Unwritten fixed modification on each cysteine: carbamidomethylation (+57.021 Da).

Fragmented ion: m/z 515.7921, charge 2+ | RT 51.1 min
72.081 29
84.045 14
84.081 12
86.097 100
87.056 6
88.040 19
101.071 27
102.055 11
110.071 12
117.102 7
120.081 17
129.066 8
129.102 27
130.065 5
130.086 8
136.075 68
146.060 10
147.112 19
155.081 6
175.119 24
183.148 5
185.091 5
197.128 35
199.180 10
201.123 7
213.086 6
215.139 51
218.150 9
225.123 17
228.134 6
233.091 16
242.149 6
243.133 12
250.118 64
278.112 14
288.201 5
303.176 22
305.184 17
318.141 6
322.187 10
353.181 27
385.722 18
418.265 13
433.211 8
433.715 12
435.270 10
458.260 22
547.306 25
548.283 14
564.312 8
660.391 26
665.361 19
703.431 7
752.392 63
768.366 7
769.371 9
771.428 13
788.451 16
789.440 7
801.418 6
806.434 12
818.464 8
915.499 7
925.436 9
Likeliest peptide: EIQLELSAK
Confidence: confident
Calculated monoisotopic mass: 1029.5706 Da
Mass error: -0.9 ppm
Backbone bonds with an ion: 7 of 8
From protein: Microtubule-actin cross-linking factor 1 (A0A7M7Q4I4)
Protein positions: 7262-7270
Protein's organism: Nasonia vitripennis
Residues the ladder does not order: E1-I2
Identified fragments: immonium E-18 84.045; immonium K-17 84.081; immonium L/I 86.097; immonium Q 101.071; a1 102.055; y1-18 129.102; y1-17 130.086; y1 147.112; y2-17 201.123; a2 215.139; y2 218.150; b2-18 225.123; b2 243.133; y3 305.184; y6-17(2+) 322.187; b3-18 353.181; y7-18(2+) 385.722; y4 418.265; y5 547.306; y6 660.391; y7-17 771.428; y7 788.451

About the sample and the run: Sample organism: Nasonia vitripennis. The proteins were cleaved with trypsin. Spectra from Q Exactive HF.